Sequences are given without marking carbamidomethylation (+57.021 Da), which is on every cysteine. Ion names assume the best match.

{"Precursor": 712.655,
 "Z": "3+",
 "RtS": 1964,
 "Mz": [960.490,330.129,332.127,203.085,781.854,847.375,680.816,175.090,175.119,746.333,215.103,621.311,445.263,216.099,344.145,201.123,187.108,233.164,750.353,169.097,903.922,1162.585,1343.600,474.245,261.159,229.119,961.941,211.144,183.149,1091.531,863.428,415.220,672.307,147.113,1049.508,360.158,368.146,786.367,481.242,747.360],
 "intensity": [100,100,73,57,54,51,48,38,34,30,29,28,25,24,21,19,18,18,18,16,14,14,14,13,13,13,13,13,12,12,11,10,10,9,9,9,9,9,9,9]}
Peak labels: 175.119 = y1 | 445.263 = y3 | 680.816 = y11++ | 746.333 = y12++ | 781.854 = y13++ | 847.375 = y14++ | 903.922 = y15++ | 215.103 = b2 | 330.129 = b3 | 786.367 = y6-NH3 | 1343.600 = y11-NH3 | 672.307 = y11-NH3++ | 187.108 = a2 | 175.090 = int(MA-CO) | 201.123 = int(DL-CO) | 203.085 = int(MA) | 229.119 = int(DL) | 344.145 = int(DDL) | 360.158 = int(DLM)
Peptide call: VDDLMAMPTTEEGWDNRR
P(correct): 0.90
Elemental formula: C88H138N26O32S2
Theoretical neutral mass: 2134.9412 Da
Matched intensity: 58%
Protein: 1,4-alpha-glucan branching enzyme (EmuJ_000239850, A0A087W1Q2)
Taxon: Echinococcus multilocularis
Residues the ladder does not order: V1-D2, P8-D15, N16-R17

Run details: Taxonomy: Echinococcus multilocularis. Sample details: material: metacestode vesicle tissue; method: nanoLC C18, Q Exactive, data-dependent label-free. Digestion protease: trypsin. The technique used to fragment the peptides was HCD.